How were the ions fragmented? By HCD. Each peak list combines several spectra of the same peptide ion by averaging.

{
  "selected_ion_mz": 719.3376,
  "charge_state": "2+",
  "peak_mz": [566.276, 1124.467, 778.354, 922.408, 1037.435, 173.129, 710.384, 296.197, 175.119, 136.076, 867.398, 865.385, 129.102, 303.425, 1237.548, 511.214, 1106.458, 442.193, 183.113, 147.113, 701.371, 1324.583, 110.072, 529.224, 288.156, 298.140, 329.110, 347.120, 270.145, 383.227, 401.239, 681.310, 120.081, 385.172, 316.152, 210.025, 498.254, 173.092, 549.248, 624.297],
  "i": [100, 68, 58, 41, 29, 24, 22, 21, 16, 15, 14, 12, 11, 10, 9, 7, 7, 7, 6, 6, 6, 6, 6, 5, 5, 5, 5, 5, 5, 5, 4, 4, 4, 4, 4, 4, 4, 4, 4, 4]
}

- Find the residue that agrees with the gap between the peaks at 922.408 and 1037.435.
  Observed 115.027, residue mass 115.027, matched to aspartate (D).

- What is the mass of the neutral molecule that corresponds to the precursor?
  Neutral mass: 1436.661 Da; formula: (m/z − 1.00728) × 2.

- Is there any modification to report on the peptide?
  No modification to report.

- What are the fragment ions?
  {"136.076": "immonium Y", "173.129": "a2", "175.119": "y1", "183.113": "b2-18", "270.145": "SIS-18 internal", "288.156": "SIS internal", "296.197": "b3-18", "298.140": "ISD-18 internal", "316.152": "ISD internal", "347.120": "SDGS internal", "383.227": "b4-18", "401.239": "b4", "498.254": "b5-18", "549.248": "y4-17", "566.276": "y4", "778.354": "y6", "865.385": "y7", "922.408": "y8", "1037.435": "y9", "1106.458": "y10-18", "1124.467": "y10", "1237.548": "y11", "1324.583": "y12"}

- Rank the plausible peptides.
  LSISDGSPDPYMR
Posterior probability: 0.99